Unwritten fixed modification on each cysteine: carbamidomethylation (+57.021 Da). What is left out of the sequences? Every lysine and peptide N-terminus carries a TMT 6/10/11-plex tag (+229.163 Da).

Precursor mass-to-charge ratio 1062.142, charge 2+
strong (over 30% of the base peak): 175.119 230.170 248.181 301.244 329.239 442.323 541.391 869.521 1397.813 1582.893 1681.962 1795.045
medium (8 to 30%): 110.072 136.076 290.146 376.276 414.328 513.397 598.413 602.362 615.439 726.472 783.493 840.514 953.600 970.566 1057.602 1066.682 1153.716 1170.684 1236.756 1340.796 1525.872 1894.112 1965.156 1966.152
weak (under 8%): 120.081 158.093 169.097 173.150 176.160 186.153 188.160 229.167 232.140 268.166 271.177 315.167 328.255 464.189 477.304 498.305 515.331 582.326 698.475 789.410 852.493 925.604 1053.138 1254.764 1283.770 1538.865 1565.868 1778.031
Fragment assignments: b2 442.323 | whole tag 230.170 | b1 329.239 | y16 1582.893 | b3 541.391 | y1 175.119 | a1 301.244 | y18 1795.045 | y17 1681.962 | y14 1397.813 | y8 869.521 | y11 1170.684 | b7 840.514 | b8 953.600 | b4 598.413 | y10 1057.602 | b9 1066.682 | b5 726.472 | y15 1525.872 | a2 414.328 | y13 1340.796 | a3 513.397 | b10 1153.716 | y5 602.362 | y9 970.566 | b6 783.493 | b11-H2O 1236.756 | internal-PA 169.097 | parent-H2O++ 1053.138 | a8 925.604 | b11 1254.764 | y1-NH3 158.093 | y12 1283.770 | internal-PAV 268.166 | internal-PAVSNL 582.326 | a5 698.475 | y8-NH3 852.493 | y16-NH3 1565.868 | y4-NH3 498.305 | y18-NH3 1778.031 | y4 515.331 | y2-NH3 271.177 | internal-SNL 315.167
Putative peptide: VLVGQGGILSTPAVSNLIR (99%)
Mods: only the fixed ones | Intensity explained: 83% | Source protein: phosphoglucomutase (alpha-D-glucose-1,6-bisphosphate-dependent) (Synpcc7942_0156, Q31RY1) | Species: Synechococcus elongatus | Neutral mass: 2122.269 Da | Residues the ladder does not order: P12-V14, N16-I18

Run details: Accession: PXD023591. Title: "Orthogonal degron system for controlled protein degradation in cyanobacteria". Origin (species): Synechococcus elongatus PCC 7942 = FACHB-805. Acetone precipitation, TFE-assisted reduction/alkylation, trypsin/LysC digestion, C18 StageTip cleanup, TMT labelling and pooling; nanoLC C18 125-min gradient on Q Exactive HF-X, top-15 HCD DDA. Sample conditions: strain: PCC 7942; method: TMT labelling, nanoLC-MS/MS Q Exactive HF-X, HCD DDA; mixed conditions: uninduced, 2 h induced, 4 h induced degron system (3 replicates each). The proteins had been digested by trypsin.